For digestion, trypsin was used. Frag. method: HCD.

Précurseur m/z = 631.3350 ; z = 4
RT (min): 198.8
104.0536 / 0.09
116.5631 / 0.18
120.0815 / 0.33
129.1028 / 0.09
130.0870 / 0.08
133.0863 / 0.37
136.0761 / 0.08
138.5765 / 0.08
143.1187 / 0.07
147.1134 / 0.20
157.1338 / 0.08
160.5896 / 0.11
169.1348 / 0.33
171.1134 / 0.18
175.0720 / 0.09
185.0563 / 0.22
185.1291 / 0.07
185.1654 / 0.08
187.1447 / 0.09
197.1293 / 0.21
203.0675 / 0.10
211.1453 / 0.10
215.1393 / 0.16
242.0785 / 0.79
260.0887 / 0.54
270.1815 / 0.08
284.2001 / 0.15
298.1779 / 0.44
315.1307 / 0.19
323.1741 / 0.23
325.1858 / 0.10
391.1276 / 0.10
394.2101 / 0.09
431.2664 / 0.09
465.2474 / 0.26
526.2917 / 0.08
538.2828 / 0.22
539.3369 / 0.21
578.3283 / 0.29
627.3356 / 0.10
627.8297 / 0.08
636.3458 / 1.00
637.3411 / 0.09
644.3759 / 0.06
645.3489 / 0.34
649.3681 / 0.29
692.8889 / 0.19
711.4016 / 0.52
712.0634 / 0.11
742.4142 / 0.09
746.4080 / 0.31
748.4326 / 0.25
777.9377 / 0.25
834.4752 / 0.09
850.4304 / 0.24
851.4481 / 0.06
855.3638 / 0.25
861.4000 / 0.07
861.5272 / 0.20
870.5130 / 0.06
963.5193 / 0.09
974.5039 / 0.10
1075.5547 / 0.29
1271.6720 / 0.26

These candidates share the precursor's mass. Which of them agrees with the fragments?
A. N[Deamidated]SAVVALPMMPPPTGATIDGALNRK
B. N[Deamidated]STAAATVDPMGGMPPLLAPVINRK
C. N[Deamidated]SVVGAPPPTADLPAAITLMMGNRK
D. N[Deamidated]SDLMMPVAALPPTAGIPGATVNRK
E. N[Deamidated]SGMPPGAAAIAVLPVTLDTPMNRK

Answer: E

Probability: 0.99
Ion assignments: 104.0536 imm. M; 129.1028 y1-H2O; 130.0870 y1-NH3; 143.1187 int(AV-CO); 147.1134 y1; 157.1338 int(AI-CO); 169.1348 int(PV-CO); 171.1134 int(AV); 175.0720 a2; 185.0563 b2-H2O; 185.1291 int(AI); 187.1447 int(TL-CO); 197.1293 int(PV); 203.0675 b2; 211.1453 int(LP); 215.1393 int(TL); 242.0785 b3-H2O; 260.0887 b3; 298.1779 int(PVT); 323.1741 y5^2; 391.1276 b4; 394.2101 int(PPGAA); 465.2474 int(PPGAAA); 538.2828 y9^2; 627.3356 y11-H2O^2; 627.8297 y11-NH3^2; 636.3458 y11^2; 645.3489 y5; 692.8889 y12^2; 711.4016 y21^3; 742.4142 y13^2; 746.4080 y6; 777.9377 y14^2; 834.4752 y15^2; 855.3638 b10; 974.5039 y8; 1075.5547 y9; 1271.6720 y11